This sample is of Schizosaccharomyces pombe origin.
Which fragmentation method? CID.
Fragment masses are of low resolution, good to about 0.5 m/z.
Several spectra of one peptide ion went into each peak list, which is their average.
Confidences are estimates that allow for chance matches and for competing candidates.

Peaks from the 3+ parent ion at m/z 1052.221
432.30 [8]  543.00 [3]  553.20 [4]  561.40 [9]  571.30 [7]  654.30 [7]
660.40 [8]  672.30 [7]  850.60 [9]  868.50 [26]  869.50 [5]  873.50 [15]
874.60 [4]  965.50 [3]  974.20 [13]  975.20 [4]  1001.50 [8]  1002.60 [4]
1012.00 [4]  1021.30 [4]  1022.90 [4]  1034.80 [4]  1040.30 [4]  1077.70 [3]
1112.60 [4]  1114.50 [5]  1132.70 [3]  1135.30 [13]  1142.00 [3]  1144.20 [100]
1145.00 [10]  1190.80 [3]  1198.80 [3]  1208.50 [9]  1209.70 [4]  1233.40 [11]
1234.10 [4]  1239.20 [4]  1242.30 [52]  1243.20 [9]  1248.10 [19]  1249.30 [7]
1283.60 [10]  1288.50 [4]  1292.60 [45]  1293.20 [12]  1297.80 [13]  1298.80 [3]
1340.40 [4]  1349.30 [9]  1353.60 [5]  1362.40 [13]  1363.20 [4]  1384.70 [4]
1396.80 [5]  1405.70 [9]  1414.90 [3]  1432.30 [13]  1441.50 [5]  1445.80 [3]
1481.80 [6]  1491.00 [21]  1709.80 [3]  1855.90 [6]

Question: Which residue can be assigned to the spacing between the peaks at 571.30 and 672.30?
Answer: The peaks are 101.00 apart, matching threonine (T) with residue mass 101.05.

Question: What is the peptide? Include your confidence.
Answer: {"EVASAITPVPGSVGPM[Oxidation]TVAM[Oxidation]LLQNVVESAVR": "99%"}

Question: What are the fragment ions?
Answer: 1144.20 -> y22++, 1242.30 -> y24++, 1292.60 -> y25++, 868.50 -> b9+, 1491.00 -> b30++, 1248.10 -> b25++, 873.50 -> y8+, 1362.40 -> b27++, 1297.80 -> b26++, 1135.30 -> y22-H2O++, 1432.30 -> b29-H2O++, 974.20 -> y18++, 1233.40 -> y24-H2O++, 1283.60 -> y25-H2O++, 1349.30 -> y26++, 1405.70 -> b28++, 561.40 -> y5+, 850.60 -> b9-H2O+, 1001.50 -> y9+, 432.30 -> y4+, 660.40 -> y6+, 672.30 -> b7+, 571.30 -> b6+, 654.30 -> b7-H2O+, 1441.50 -> b29++, 1396.80 -> b28-H2O++, 869.50 -> b9+ M+1, 1114.50 -> y10+, 1384.70 -> y27++, 1340.40 -> y26-H2O++, 1002.60 -> y9+ M+1, 1239.20 -> b25-H2O++, 1012.00 -> b21-H2O++, 874.60 -> y8+ M+1, 1077.70 -> b22++, 1445.80 -> y13+, 1198.80 -> b24++, 1709.80 -> b18+, 965.50 -> b10+, 1132.70 -> b23-H2O++

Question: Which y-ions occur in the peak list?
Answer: y4, y5, y6, y8, y9, y10, y13, y18, y22, y24, y25, y26 and y27.

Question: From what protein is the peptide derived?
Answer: C-1-tetrahydrofolate synthase, cytoplasmic (SPBC839.16, Q8WZJ7), residues 259 to 289.

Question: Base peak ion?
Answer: What appears at m/z 1144.20 is y22++, namely the last 22 residues (PGSVGPMTVAMLLQNVVESAVR), charge 2+.